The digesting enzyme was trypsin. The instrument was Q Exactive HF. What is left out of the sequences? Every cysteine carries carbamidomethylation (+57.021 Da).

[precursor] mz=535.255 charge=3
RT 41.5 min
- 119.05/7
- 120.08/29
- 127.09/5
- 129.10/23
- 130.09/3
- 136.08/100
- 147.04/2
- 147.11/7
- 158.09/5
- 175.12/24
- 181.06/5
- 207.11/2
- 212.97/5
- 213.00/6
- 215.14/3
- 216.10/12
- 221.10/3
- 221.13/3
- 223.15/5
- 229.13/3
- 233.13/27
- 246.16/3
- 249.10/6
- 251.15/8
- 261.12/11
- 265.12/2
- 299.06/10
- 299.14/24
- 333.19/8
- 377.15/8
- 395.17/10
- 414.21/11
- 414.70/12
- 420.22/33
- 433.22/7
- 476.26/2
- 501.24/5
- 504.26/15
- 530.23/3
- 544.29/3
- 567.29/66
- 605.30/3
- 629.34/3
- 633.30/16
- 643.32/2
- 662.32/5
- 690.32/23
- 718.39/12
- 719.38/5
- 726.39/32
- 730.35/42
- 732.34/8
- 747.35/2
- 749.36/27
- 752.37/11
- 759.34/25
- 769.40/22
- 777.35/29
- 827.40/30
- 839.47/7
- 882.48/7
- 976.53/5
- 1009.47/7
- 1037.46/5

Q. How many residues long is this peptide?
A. Residues: 14.

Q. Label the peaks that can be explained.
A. 175.12 y1 +R, 246.16 y2 +A, 333.19 y3 +S, 420.22 y4 +S, 567.29 y5 +F, 730.35 y6 +Y, 827.40 y7 +P, 414.21 y7²⁺, 433.22 b3 +RFE, 504.26 b4 +A, 633.30 b5 +E, 690.32 b6 +G, 777.35 b7 +S, 1037.46 b9 +PY, 158.09 y1-NH3, 229.13 y2-NH3, 759.34 b7-H2O, 476.26 a4, 605.30 a5, 662.32 a6, 749.36 a7, 1009.47 a9, 233.13 int. PY-CO, 261.12 int. PY, 120.08 Imm-F, 136.08 Imm-Y

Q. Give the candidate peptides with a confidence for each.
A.
#1 RFEAEGSPYFSSAR | 0.99